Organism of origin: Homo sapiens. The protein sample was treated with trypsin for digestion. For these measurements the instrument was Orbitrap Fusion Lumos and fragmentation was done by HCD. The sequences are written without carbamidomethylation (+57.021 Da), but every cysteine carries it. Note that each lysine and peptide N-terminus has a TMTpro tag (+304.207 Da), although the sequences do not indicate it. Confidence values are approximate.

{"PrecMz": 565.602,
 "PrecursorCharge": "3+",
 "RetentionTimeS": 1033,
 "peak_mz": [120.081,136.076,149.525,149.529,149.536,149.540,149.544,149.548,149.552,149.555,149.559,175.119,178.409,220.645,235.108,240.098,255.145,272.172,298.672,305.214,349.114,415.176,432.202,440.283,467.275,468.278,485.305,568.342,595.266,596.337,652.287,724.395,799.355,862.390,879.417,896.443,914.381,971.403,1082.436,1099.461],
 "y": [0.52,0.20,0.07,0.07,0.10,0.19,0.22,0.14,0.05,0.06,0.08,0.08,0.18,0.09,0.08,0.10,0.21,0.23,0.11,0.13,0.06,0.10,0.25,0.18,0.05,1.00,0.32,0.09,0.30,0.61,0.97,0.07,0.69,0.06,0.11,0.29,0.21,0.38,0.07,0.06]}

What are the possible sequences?
YQQGDFGYCPR, probability 0.99

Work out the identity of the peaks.
y1 175.119; y2 272.172; y3 432.202; y4 595.266; y5 652.287; y6 799.355; y7 914.381; y8 971.403; y9 1099.461; b1 468.278; b2 596.337; b3 724.395; b5 896.443; y2-NH3 255.145; y3-NH3 415.176; y9-NH3 1082.436; b5-NH3 879.417; a1 440.283; a2 568.342; imm(F) 120.081; imm(Y) 136.076; intact tag 305.214

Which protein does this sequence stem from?
Casein kinase II subunit beta (CSNK2B, P67870), residues 101 to 111.